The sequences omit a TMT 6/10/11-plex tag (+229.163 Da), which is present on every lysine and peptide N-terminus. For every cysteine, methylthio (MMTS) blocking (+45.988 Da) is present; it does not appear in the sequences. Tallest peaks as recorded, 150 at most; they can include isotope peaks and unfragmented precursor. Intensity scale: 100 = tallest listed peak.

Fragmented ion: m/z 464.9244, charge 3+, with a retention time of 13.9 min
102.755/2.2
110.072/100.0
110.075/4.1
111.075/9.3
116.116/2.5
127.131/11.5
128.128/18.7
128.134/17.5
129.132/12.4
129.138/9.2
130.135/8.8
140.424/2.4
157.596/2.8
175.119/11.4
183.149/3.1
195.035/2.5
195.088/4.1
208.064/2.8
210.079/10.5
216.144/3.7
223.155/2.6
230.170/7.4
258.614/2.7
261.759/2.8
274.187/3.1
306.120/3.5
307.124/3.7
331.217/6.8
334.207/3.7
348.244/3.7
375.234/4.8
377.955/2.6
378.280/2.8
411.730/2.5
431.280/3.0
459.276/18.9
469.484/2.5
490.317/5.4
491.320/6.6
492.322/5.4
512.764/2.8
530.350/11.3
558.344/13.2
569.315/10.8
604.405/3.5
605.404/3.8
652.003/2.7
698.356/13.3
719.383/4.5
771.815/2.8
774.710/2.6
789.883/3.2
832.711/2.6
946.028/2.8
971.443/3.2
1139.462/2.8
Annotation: immonium H at 110.07; immonium H 13C at 111.08; tag reporter at 127.13; tag reporter at 128.13; tag reporter at 128.13; tag reporter at 129.13; tag reporter at 129.14; tag reporter at 130.14; y1 at 175.12; int. GH at 195.09; whole tag at 230.17; y2 at 274.19; b1 at 331.22; y3 at 375.23; a2 at 431.28; b2 at 459.28; a3 at 530.35; b3 at 558.34; y5 at 569.32; y6 at 698.36
Rank 1: TQVHEGHTVR (confidence 99%)
Modified residues: only the fixed ones
Molecular formula: C56[13C]4H98N19[15N]O18
Theoretical neutral mass: 1391.7473 Da
Explained intensity: 70%
Bond coverage: 8 of 9
Precursor neutral mass: 1391.751 Da

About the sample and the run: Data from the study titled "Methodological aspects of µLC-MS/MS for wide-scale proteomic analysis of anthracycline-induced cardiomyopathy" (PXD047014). Sample from Oryctolagus cuniculus. Sample conditions: strain: New Zealand White; material: left ventricular myocardium; tmt channels: daunorubicin-treated and saline control, 3 animals each. Enzyme: trypsin. Mass spectrometer: Q Exactive. Fragmentation method: HCD.